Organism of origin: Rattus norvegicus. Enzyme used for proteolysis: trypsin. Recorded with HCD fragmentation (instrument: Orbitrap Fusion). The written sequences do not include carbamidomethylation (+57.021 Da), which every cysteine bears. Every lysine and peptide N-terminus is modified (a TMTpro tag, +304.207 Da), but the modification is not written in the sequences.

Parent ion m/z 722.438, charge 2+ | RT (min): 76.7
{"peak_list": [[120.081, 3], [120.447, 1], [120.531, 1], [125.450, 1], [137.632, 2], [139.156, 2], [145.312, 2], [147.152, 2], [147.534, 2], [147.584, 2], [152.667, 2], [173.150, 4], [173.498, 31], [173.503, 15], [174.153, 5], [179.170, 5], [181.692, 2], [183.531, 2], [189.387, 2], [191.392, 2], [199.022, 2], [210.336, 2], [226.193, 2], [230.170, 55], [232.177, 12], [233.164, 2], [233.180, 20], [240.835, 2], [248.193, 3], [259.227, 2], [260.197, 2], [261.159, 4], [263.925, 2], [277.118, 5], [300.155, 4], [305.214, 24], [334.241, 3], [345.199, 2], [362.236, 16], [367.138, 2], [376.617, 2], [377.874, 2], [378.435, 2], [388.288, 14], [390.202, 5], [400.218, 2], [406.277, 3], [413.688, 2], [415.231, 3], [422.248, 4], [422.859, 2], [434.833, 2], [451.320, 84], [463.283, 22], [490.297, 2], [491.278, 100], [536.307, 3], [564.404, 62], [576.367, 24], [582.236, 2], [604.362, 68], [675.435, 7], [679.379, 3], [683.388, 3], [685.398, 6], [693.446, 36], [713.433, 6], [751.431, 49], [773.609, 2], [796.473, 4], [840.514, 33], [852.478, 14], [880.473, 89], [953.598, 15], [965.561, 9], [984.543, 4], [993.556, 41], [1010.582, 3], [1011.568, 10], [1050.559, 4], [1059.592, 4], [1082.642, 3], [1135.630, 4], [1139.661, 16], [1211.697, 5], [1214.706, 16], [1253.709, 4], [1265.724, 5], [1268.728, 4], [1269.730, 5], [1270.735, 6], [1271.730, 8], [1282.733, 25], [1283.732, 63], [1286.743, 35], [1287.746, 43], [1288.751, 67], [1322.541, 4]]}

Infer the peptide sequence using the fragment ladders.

Given a precursor m/z of 722.438 and a charge of 2+, the neutral mass equals 1442.861 Da.

Beginning at water plus a proton (19.018), read the y ions from the C-terminus:
y1 451.320: +432.302 = K(+304.21)
y2 564.404: +113.084 = L/I
y3 693.446: +129.042 = E
y4 840.514: +147.068 = F
y5 953.598: +113.084 = L/I
y6 1082.642: +129.044 = E
From the end of the y ladder to the whole peptide (MH+): 361.23 = G with the terminal +304.21

b ladder from the N-terminus, baseline proton = 1.007:
b1 362.236: +361.229 = G with the terminal +304.21
b2 491.278: +129.042 = E
b3 604.362: +113.084 = L/I
b4 751.431: +147.069 = F
b5 880.473: +129.042 = E
b6 993.556: +113.083 = L/I
Between the last b ion and the whole peptide (MH+ - H2O): 432.30 = K(+304.21)

Matched to GEIFELK, 1442.863 Da calc. Caveat: nothing in these steps tells L from I.

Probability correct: 0.99
Fragment ions: 451.320: y1 +K, 564.404: y2 +L, 693.446: y3 +E, 840.514: y4 +F, 953.598: y5 +I, 1082.642: y6 +E, 362.236: b1 +G, 491.278: b2 +E, 604.362: b3 +I, 751.431: b4 +F, 880.473: b5 +E, 993.556: b6 +L, 675.435: y3-H2O, 334.241: a1, 463.283: a2, 576.367: a3, 852.478: a5, 965.561: a6, 713.433: precursor-H2O^2, 233.164: int(IF-CO), 261.159: int(IF), 277.118: int(FE), 390.202: int(EIF), 120.081: Imm-F, 305.214: intact tag